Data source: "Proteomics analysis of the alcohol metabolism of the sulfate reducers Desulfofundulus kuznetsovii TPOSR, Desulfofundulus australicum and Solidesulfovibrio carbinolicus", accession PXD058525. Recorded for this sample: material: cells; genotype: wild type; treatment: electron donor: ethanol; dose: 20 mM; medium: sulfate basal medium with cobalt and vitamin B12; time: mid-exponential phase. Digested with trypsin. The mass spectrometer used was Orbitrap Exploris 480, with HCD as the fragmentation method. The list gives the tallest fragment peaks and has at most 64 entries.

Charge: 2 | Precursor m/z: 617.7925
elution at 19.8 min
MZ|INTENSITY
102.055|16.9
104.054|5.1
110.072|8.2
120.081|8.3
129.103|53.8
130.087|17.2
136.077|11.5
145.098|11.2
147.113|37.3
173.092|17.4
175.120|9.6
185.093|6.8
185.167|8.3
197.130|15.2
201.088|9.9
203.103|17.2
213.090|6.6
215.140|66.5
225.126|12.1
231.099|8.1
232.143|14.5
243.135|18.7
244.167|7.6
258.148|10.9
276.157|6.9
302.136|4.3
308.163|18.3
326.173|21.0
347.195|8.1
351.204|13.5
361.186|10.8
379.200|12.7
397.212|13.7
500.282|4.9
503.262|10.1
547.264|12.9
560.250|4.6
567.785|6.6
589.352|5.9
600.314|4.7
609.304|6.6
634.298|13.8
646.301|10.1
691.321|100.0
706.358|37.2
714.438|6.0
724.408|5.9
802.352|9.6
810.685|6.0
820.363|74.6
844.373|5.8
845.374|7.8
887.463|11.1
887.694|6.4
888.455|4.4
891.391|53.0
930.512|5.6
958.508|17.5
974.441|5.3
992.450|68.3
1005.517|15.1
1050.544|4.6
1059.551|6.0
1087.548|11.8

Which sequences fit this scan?
ELTAEGSWEGR (confidence 99%)

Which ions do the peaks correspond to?
175.120 (y1), 232.143 (y2), 361.186 (y3), 547.264 (y4), 634.298 (y5), 691.321 (y6), 820.363 (y7), 992.450 (y9), 243.135 (b2), 802.352 (y7-H2O), 974.441 (y9-H2O), 225.126 (b2-H2O), 326.173 (b3-H2O), 397.212 (b4-H2O), 102.055 (a1), 215.140 (a2), 145.098 (int(TA-CO)), 173.092 (int(TA)), 201.088 (int(AE)), 302.136 (int(TAE))

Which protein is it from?
dITP/XTP pyrophosphatase (C3Y92_01530, A0A4P6HFV0, Solidesulfovibrio carbinolicus), residues 140 to 150.

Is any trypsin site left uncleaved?
None were missed.

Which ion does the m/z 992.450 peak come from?
The m/z 992.450 peak is y9, meaning the last 9 residues (TAEGSWEGR), charge 1+.

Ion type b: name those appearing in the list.
b2.